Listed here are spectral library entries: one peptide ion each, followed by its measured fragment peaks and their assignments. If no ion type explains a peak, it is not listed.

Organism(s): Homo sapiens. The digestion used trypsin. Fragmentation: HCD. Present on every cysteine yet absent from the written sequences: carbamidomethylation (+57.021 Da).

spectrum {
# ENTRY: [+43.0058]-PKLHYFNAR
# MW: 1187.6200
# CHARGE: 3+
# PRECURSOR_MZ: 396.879
110.071  31 = imm(H); 120.081  24 = imm(F); 136.075  100 = imm(Y); 175.119  23 = y1; 246.157  39 = y2
260.155  19 = b4++; 335.669  11 = y5++; 360.198  53 = y3; 382.244  9 = b3; 391.204  26 = parent-NH3+++
404.198  27 = y6++; 460.740  16 = y7++; 507.267  96 = y4; 519.303  33 = b4; 524.786  31 = y8++
670.329  62 = y5; 807.390  13 = y6
}
Match probability: 0.99

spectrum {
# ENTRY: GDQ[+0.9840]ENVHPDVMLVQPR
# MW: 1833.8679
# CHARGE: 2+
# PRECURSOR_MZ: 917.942
255.145  2 = y2-NH3; 272.172  7 = y2; 302.098  4 = b3; 400.230  5 = y3; 431.141  2 = b4
545.182  7 = b5; 587.311  6 = y10-H2O++; 596.320  12 = y10++; 612.380  5 = y5; 616.256  2 = a6
627.222  6 = b6-NH3; 644.250  10 = b6; 702.872  5 = y12++; 743.420  6 = y6; 753.316  15 = a7
764.286  4 = b7-NH3; 767.396  4 = y13++; 781.310  33 = b7; 831.920  9 = y14++; 842.492  15 = y7
908.930  5 = parent-H2O++; 909.437  12 = parent-NH3++; 957.508  5 = y8; 993.385  4 = b9; 1054.570  100 = y9
1191.625  28 = y10; 1435.631  4 = b13
}
Match probability: 0.99

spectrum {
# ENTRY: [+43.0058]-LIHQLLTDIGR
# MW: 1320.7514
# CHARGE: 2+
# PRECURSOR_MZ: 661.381
199.180  18 = LL-CO internal; 227.175  12 = LL internal; 251.150  9 = IH internal; 266.125  16 = HQ internal; 345.224  39 = y3
407.242  15 = b3; 492.292  10 = IHQL internal; 526.796  100 = y9++; 535.297  12 = b4; 561.301  18 = y5
583.338  17 = y10++; 648.383  9 = b5; 652.870  12 = parent-NH3++; 674.385  28 = y6; 787.466  61 = y7
897.502  8 = y8-H2O; 898.495  12 = y8-NH3; 915.523  66 = y8; 1052.577  32 = y9
}
Match probability: 0.99